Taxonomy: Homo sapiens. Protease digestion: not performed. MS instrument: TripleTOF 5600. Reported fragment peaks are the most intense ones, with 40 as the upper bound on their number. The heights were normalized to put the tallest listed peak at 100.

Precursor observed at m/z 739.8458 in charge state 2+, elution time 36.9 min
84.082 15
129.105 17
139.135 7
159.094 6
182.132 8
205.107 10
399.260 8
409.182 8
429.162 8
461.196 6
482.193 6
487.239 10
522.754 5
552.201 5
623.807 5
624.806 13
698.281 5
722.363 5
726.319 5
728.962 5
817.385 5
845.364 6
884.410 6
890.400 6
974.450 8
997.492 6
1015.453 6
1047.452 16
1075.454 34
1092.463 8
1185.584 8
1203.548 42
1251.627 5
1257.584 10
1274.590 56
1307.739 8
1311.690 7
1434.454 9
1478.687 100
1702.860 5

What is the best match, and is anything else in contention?
TEHDRSWYKAW (98%)

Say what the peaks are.
84.082 K-NH3 immonium | 159.094 W immonium | 624.806 y9²⁺ | 726.319 b6 | 1075.454 b8 | 1203.548 b9 | 1257.584 b10-NH3 | 1274.590 b10 | 1478.687 prec

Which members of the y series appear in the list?
y9.